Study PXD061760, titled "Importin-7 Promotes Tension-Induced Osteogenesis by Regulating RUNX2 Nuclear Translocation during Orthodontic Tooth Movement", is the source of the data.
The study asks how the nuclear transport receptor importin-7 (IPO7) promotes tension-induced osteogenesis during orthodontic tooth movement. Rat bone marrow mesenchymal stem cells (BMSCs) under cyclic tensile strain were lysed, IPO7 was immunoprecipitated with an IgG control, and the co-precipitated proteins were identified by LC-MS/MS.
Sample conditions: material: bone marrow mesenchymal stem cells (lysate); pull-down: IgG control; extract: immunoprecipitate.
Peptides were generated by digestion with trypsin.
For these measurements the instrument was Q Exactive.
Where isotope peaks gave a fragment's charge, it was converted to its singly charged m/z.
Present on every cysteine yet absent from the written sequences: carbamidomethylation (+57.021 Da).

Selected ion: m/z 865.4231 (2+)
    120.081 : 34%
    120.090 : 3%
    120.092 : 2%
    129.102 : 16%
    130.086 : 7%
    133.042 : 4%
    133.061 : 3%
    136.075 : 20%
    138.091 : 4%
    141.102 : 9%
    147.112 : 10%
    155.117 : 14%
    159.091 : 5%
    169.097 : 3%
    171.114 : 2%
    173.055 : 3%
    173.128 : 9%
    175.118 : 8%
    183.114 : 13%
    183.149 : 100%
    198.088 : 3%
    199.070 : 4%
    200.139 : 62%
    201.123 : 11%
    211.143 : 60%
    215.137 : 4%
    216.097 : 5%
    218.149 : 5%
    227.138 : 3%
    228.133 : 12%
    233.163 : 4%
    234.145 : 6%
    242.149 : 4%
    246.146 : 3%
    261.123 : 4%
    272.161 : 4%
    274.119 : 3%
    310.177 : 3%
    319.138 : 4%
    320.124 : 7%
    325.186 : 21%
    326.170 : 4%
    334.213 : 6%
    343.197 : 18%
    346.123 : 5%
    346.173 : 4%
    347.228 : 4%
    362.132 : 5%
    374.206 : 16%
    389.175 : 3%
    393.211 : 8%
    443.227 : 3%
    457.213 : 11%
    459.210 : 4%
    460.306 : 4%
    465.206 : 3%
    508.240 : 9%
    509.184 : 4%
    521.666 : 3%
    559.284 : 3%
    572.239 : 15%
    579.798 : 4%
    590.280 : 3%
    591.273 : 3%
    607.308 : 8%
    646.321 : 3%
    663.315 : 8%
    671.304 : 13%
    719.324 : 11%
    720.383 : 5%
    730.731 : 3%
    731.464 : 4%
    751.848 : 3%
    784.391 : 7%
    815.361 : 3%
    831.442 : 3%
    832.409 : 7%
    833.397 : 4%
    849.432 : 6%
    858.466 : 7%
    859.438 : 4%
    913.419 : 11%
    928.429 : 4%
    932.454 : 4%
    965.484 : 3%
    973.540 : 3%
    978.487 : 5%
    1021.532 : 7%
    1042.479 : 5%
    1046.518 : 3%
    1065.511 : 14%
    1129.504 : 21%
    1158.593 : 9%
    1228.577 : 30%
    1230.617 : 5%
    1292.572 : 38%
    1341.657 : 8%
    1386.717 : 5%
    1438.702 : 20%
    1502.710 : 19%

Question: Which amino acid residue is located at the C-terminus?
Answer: Lysine, i.e. K.

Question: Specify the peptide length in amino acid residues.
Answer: Residue count: 14.

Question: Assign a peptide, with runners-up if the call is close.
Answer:
1) NLPIYSEEIVDM[Oxidation]YK: secure

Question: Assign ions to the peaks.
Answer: 129.102 is y1-H2O+; 130.086 is y1-NH3+; 136.075 is imm(Y); 147.112 is y1+; 200.139 is a2+; 228.133 is b2+; 310.177 is y2+; 325.186 is b3+; 346.123 is internal-SEE; 374.206 is internal-PIY; 393.211 is y3-CH4SO+; 457.213 is y3+; 459.210 is internal-SEEI; 508.240 is y4-CH4SO+; 509.184 is internal-YSEE; 572.239 is y4+; 590.280 is internal-PIYSE; 607.308 is y5-CH4SO+; 671.304 is y5+; 719.324 is internal-PIYSEE; 751.848 is y12++; 784.391 is y6+; 849.432 is y7-CH4SO+; 913.419 is y7+; 928.429 is b8-H2O+; 1042.479 is y8+; 1065.511 is y9-CH4SO+; 1129.504 is y9+; 1158.593 is b10+; 1228.577 is y10-CH4SO+; 1292.572 is y10+; 1341.657 is y11-CH4SO+; 1438.702 is y12-CH4SO+; 1502.710 is y12+

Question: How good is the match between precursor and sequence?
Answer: The theoretical m/z is 865.4213, which gives an error of +2.1 ppm.

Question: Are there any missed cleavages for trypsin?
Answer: Missed sites: 0.